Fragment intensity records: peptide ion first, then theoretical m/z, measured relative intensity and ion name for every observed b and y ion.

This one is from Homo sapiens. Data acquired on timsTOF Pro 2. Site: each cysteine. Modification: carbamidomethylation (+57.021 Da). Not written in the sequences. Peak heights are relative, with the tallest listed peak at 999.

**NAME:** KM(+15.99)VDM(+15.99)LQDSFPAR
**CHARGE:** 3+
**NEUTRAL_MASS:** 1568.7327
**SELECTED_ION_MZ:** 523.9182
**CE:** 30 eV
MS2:
692.336[999] "y6"
637.268[628] "b5"
439.709[534] "b7^2"
319.138[450] "b5^2"
750.352[440] "b6"
343.209[356] "y3"
490.233[356] "b4"
577.309[331] "y5"
490.277[326] "y4"
375.206[262] "b3"
878.411[257] "b7"
820.395[223] "y7"
933.479[198] "y8"

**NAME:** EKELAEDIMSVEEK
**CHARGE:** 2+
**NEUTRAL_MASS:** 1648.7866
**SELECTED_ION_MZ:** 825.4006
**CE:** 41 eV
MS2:
815.378[999] "b7"
835.423[787] "y7"
722.339[542] "y6"
591.298[509] "y5"
504.266[503] "y4"
500.271[496] "b4"
571.309[410] "b5"
276.155[384] "y2"
1392.656[357] "y12"
1263.614[344] "y11"
1146.535[337] "b10"
1150.530[324] "y10"
700.351[298] "b6"
1079.493[284] "y9"
950.450[146] "y8"

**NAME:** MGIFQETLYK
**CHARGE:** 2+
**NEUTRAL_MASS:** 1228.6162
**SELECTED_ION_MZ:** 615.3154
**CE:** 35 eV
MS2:
928.477[999] "y7"
449.222[825] "b4"
781.409[386] "y6"
653.350[375] "y5"
524.308[358] "y4"
1098.583[358] "y9"
423.260[342] "y3"
310.176[320] "y2"
1041.562[277] "y8"
302.153[250] "b3"

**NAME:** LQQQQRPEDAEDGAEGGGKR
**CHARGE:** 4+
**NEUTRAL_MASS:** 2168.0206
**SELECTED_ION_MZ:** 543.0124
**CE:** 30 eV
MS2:
603.321[999] "y6"
423.707[787] "y9^2"
474.278[694] "y5"
417.257[640] "y4"
360.235[635] "y3"
846.406[591] "y9"
366.193[546] "y8^2"
242.150[477] "b2"
302.164[472] "y6^2"
488.228[468] "y10^2"
731.379[453] "y8"
674.358[438] "y7"
303.214[384] "y2"
694.308[359] "y14^2"
1008.522[325] "b8"
748.342[315] "b13^2"
905.404[300] "b17^2"
975.449[300] "y10"
836.388[290] "y16^2"
900.417[226] "y17^2"
1046.486[221] "y11"
782.427[187] "b6"
772.358[138] "y15^2"
391.717[123] "b6^2"
1161.513[108] "y12"

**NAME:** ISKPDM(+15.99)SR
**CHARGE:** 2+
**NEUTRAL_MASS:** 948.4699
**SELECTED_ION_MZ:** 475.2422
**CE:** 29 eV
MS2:
621.266[999] "y5"
749.361[831] "y6"
426.271[820] "b4"
836.393[747] "y7"
688.333[579] "b6"
524.213[389] "y4"
541.298[347] "b5"

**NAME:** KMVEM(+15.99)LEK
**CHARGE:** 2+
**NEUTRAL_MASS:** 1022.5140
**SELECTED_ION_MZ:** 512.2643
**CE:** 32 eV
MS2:
764.386[999] "y6"
276.155[679] "y2"
389.239[626] "y3"
895.426[567] "y7"
635.289[515] "b5"
748.373[350] "b6"
536.275[67] "y4"

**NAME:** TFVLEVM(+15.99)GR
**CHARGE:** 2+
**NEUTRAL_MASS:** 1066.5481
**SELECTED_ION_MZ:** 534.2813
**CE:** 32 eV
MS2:
720.371[999] "y6"
819.439[940] "y7"
607.287[453] "y5"
249.123[359] "b2"
478.244[278] "y4"
348.192[252] "b3"
379.176[177] "y3"
461.276[105] "b4"
590.318[92] "b5"
966.508[90] "y8"

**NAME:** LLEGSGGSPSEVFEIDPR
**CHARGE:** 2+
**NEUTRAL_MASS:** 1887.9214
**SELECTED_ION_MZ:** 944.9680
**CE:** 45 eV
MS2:
500.271[999] "b5"
387.199[826] "y3"
629.325[528] "y5"
557.293[514] "b6"
272.172[442] "y2"
1476.697[428] "y14"
1260.611[403] "b13"
1014.474[384] "b11"
1617.764[380] "b16"
798.399[370] "b9"
885.431[370] "b10"
356.218[365] "b3"
413.239[355] "b4"
500.283[317] "y4"
614.314[317] "b7"
701.346[307] "b8"
875.462[293] "y7"
1389.664[269] "y13"
1188.589[235] "y10"
1004.505[226] "y8"
1389.653[226] "b14"
1275.622[216] "y11"
1113.542[211] "b12"
1533.718[211] "y15"
1662.761[192] "y16"
1332.643[159] "y12"
776.394[120] "y6"

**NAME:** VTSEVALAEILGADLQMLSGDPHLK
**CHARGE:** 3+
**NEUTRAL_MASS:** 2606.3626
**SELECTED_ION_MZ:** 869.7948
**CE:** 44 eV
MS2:
1046.559[999] "y20^2"
997.514[712] "y9"
954.498[669] "y18^2"
918.980[556] "y17^2"
753.389[469] "y7"
516.266[408] "b5"
666.357[400] "y6"
609.336[348] "y5"
1125.572[217] "y10"

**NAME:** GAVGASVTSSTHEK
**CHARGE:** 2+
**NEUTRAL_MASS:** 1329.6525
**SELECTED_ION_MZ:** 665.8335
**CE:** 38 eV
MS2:
413.214[999] "y3"
789.374[802] "y7"
601.294[732] "y5"
443.225[711] "b6"
1103.533[682] "y11"
975.474[633] "y9"
1046.511[584] "y10"
542.293[570] "b7"
285.156[556] "b4"
888.442[485] "y8"
356.193[457] "b5"
688.326[457] "y6"
228.134[443] "b3"
1055.512[225] "b12"
514.262[141] "y4"

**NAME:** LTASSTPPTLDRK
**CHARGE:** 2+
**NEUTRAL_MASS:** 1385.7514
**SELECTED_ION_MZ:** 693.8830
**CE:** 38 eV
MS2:
826.478[999] "y7"
303.214[772] "y2"
1014.558[658] "y9"
729.425[520] "y6"
1172.627[463] "y11"
373.208[406] "b4"
1084.552[398] "b11"
1273.675[366] "y12"
927.526[349] "y8"
856.441[260] "b9"
1101.590[81] "y10"

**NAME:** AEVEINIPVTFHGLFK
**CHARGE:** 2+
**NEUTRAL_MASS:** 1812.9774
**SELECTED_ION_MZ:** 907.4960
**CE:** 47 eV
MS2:
769.409[999] "b7"
866.462[939] "b8"
1045.583[900] "y9"
429.198[851] "b4"
542.282[653] "b5"
601.346[653] "y5"
748.414[623] "y6"
948.530[594] "y8"
294.181[574] "y2"
1613.905[564] "y14"
1158.667[544] "y10"
1272.710[544] "y11"
300.155[495] "b3"
1385.794[465] "y12"
1066.578[445] "b10"
1350.705[445] "b12"
464.287[425] "y4"
849.462[396] "y7"
656.325[129] "b6"
1520.811[109] "b14"

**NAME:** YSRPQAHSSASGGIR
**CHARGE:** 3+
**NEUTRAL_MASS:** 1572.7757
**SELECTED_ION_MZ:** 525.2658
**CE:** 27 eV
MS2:
584.297[999] "y12^2"
507.741[729] "b9^2"
420.709[580] "b7^2"
734.379[554] "y8"
643.797[520] "b13^2"
871.438[479] "y9"
489.278[472] "y5"
840.411[385] "b7"
662.347[371] "y13^2"
703.352[371] "b6"
647.347[364] "y7"
560.315[230] "y6"